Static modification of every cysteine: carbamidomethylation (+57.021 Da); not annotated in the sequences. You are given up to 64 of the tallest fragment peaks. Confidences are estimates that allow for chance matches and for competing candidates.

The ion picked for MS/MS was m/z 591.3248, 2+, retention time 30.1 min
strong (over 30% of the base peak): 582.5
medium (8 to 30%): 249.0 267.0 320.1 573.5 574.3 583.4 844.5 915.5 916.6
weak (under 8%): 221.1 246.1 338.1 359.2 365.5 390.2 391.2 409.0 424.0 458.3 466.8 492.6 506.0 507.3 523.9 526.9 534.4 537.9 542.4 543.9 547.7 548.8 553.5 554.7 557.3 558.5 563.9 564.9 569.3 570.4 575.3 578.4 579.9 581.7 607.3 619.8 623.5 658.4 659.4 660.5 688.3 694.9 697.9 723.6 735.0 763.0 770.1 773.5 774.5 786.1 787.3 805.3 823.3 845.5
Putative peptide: EHAADTVVLAR [0.99]
Mods: none | Formula: C50H84N16O17 | Calculated monoisotopic mass: 1180.6200 Da | Mass error: +12.7 ppm | Matched intensity: 55% | Cleavages seen: 7 of 10 | Order taken from the database: E1-H2, A4-D5, A10-R11
Matched peaks:
246.1  y2
249.0  b2-H2O
267.0  b2
320.1  b3-H2O
338.1  b3
359.2  y3
391.2  b4-H2O
458.3  y4
557.3  y5
582.5  precursor-H2O^2
607.3  b6-H2O
658.4  y6
805.3  b8-H2O
823.3  b8
844.5  y8
845.5  y8 isotope
915.5  y9
916.6  y9 isotope

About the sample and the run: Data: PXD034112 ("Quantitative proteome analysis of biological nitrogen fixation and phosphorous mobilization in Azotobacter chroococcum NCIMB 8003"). Sample conditions: organism: Azotobacter chroococcum; strain: NCIMB 8003; material: cells. Enzymatic digestion was performed using trypsin. Instrument used: Orbitrap Fusion. Fragmentation used: CID. Fragment masses are of low resolution, good to about 0.5 m/z.